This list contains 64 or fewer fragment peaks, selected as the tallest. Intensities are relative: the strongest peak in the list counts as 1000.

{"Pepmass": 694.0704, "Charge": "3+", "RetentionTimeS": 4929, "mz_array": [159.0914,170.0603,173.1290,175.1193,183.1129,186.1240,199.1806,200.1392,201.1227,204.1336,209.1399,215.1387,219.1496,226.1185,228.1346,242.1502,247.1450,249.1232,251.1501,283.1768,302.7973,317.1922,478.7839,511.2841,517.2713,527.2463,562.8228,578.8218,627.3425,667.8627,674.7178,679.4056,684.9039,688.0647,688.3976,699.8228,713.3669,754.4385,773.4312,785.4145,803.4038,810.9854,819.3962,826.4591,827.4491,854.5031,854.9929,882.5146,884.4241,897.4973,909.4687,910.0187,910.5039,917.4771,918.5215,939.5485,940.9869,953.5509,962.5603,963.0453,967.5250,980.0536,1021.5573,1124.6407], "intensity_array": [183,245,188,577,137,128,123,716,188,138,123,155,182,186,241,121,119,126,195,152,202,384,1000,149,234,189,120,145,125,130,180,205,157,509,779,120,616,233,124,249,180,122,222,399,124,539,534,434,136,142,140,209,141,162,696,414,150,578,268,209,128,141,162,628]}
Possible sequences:
1) NLQSLRLVAELLGRAEAAR: 90%
Elemental formula: C89H158N30O27
Calculated monoisotopic mass: 2079.1913 Da
Precursor mass error: -0.9 ppm
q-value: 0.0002
From protein: A-kinase anchoring protein 17A (Akap17a, A0AAA9WW07)
Residues: 425-443
Protein's organism: Mus musculus
Precursor neutral mass: 2079.189 Da
Order not shown by the fragments: N1-L2, Q3-R6, L7-V8, A9-E10, L11-R14, A15-E16
Labelled peaks: 173.13 = int(SL-CO), 175.12 = y1, 183.11 = int(SL-H2O), 200.14 = a2, 201.12 = int(SL), 228.13 = b2, 242.15 = int(LQ), 317.19 = y3, 478.78 = y9++, 517.27 = y5, 562.82 = b10++, 578.82 = y11++, 684.90 = y13++, 688.06 = precursor-H2O+++, 688.40 = precursor-NH3+++, 713.37 = y7-NH3, 754.44 = y14-NH3++, 810.99 = y15-NH3++, 826.46 = y8-NH3, 854.50 = y16-NH3++, 882.51 = b16++, 918.52 = y17-NH3++, 939.55 = y9-NH3, 953.55 = b18++, 1124.64 = b10

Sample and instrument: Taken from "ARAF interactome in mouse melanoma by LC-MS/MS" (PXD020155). Sample: Mus musculus. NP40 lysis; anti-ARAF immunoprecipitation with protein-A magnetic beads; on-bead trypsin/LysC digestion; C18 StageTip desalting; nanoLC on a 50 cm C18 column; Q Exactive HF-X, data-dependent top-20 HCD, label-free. Experimental condition: strain: NRAS-mutated mouse melanoma cells; material: cultured melanoma cells; medium: HAM F-12 with 10% fetal bovine serum; extract: anti-ARAF immunoprecipitation, on-bead tryptic digest. Protein cleavage by trypsin. Spectra were recorded on Q Exactive HF-X using HCD fragmentation.